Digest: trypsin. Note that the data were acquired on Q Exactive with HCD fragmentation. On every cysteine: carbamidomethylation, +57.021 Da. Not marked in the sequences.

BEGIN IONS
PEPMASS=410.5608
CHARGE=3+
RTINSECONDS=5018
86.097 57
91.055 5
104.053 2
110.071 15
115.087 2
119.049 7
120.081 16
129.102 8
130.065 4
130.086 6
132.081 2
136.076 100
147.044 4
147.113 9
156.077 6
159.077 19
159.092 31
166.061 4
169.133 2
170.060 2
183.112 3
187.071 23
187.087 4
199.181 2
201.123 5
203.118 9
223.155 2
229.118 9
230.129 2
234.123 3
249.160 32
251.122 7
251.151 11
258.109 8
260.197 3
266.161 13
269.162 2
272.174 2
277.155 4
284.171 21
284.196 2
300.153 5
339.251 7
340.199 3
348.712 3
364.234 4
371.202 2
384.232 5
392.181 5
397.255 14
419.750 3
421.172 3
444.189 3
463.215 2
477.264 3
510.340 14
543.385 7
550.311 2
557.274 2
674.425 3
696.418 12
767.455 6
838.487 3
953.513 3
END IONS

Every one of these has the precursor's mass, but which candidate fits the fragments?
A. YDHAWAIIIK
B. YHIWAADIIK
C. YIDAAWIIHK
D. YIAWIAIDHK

Pick C, YIDAAWIIHK.

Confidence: 99%
Peaks accounted for: imm(L/I) (86.097) | imm(H) (110.071) | y1-H2O+ (129.102) | y1-NH3+ (130.086) | imm(Y) (136.076) | y1+ (147.113) | int DA-CO (159.077) | imm(W) (159.092) | int DA (187.071) | int ID-CO (201.123) | int IH-CO (223.155) | int ID (229.118) | a2+ (249.160) | int IH (251.151) | int DAA (258.109) | y2-H2O+ (266.161) | b2+ (277.155) | y2+ (284.171) | int IDA (300.153) | y5-NH3++ (340.199) | y5++ (348.712) | int IIH (364.234) | y6++ (384.232) | b3+ (392.181) | y3+ (397.255) | y7++ (419.750) | int DAAW (444.189) | b4+ (463.215) | y8++ (477.264) | y4+ (510.340) | int WIIH (550.311) | y5+ (696.418) | y6+ (767.455) | y7+ (838.487) | y8+ (953.513)